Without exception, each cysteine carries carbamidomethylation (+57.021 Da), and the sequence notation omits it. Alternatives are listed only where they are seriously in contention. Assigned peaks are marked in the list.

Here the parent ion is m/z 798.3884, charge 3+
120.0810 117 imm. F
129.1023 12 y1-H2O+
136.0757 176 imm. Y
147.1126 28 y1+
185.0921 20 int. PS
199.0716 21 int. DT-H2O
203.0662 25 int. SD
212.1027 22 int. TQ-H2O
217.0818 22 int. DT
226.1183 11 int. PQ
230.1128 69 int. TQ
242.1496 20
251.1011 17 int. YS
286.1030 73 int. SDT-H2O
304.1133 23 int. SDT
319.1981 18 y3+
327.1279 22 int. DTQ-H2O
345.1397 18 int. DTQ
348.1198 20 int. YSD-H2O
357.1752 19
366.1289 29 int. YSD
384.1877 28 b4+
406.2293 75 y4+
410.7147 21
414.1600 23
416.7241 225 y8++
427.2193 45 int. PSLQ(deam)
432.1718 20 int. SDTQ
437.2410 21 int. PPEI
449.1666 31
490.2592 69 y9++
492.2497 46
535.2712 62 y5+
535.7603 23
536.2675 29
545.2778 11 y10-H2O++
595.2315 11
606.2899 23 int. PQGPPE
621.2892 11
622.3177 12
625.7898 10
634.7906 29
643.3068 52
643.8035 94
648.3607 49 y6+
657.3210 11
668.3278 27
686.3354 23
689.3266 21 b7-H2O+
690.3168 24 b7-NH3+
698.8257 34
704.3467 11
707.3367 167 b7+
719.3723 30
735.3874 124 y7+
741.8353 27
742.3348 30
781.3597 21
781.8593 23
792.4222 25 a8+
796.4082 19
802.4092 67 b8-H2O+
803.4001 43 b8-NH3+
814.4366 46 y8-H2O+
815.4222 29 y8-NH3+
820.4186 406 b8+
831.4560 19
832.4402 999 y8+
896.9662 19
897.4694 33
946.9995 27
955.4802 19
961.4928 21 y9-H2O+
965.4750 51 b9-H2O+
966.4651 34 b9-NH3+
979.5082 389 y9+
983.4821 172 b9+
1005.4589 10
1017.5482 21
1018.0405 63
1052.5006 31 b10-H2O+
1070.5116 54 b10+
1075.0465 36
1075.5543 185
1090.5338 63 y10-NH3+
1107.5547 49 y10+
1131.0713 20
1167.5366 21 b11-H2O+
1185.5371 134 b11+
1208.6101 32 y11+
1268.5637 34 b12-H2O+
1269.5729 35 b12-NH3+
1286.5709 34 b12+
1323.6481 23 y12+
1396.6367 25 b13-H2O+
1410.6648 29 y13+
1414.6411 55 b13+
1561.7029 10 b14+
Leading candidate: TPQGPPEIYSDTQFPSLQ(deam)STAK (0.75) / PTQGPPEIYSDTQFPSLQ(deam)STAK (0.20)
Measured neutral mass: 2392.143 Da

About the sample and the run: The sample material stems from Homo sapiens. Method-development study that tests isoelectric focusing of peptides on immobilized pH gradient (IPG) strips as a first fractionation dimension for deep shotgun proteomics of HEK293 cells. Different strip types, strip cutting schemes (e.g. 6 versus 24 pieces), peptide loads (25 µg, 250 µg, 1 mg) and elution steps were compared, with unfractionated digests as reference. Sample conditions: run type: fraction series; strain: HEK293; material: cells; fraction: 08. Cleaved with trypsin. The spectra were recorded with HCD fragmentation.